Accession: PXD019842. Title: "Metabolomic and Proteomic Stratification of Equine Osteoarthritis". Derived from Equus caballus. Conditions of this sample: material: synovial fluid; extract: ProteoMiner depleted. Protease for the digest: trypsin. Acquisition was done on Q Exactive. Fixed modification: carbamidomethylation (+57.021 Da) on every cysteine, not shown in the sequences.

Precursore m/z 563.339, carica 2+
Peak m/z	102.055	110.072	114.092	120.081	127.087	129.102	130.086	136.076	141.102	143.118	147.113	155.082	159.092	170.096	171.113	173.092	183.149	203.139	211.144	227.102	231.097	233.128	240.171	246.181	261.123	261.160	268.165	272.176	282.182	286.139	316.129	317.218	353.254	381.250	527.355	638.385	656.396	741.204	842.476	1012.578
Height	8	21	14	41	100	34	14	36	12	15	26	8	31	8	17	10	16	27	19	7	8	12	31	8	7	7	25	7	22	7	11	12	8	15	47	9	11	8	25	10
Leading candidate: LGIWEPLAVK
Probability: 99%
Molecular formula: C55H88N12O13
Calculated mass: 1124.6594 Da
Matched intensity: 40%
Cleavages seen: 8 of 9
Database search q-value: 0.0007
Precursor neutral mass: 1124.663 Da
Specificity: one end was not made by the enzyme
Order taken from the database: P6-L7
Peak labels:
147.113  y1+
246.181  y2+
317.218  y3+
527.355  y5+
656.396  y6+
842.476  y7+
1012.578  y9+
171.113  b2+
129.102  y1-H2O+
130.086  y1-NH3+
638.385  y6-H2O+
143.118  a2+
282.182  internal PLA
381.250  internal PLAV
102.055  Imm-E
159.092  Imm-W